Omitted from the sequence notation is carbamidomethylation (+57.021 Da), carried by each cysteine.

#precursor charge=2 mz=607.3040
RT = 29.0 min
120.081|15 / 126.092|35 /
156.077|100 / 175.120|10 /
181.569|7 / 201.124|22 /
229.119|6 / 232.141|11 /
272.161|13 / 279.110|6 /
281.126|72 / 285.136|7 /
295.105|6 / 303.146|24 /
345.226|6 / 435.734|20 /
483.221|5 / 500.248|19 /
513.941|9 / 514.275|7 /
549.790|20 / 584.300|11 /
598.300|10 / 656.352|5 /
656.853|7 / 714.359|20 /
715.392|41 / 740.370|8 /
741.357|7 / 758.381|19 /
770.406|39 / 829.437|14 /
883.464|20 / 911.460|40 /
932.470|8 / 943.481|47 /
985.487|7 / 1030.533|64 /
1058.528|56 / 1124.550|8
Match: DLDRPGSK(ac)FH
Confidence: 99%
Other contenders: -
Modified residues: acetylation on K8
Matched intensity: 59%
Bonds covered: 7 of 9
Taxon: Saccharomyces cerevisiae
Identified fragments:
- y1, 156.077
- a9, 1030.533
- b9, 1058.528
- b8, 911.460
- K(ac)-NH3 immonium, 126.092
- y2, 303.146
- a2, 201.124
- y6, 714.359
- a8, 883.464
- y9 2+, 549.790
- y7 2+, 435.734
- b4, 500.248
- F immonium, 120.081
- precursor-H2O 2+, 598.300
- y8, 985.487
- b7, 741.357
- y2-H2O, 285.136
- b2, 229.119
- b4-NH3, 483.221

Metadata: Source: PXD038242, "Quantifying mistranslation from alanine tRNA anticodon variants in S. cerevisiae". Derived from Saccharomyces cerevisiae. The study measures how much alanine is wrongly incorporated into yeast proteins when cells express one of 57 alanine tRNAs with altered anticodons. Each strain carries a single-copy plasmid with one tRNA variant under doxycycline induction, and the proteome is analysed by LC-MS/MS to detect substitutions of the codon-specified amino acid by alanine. Recorded for this sample: material: cells; medium: medium lacking leucine and uracil. Enzymatic digestion was performed using trypsin. The spectra come from Orbitrap Eclipse, and fragmentation was by HCD.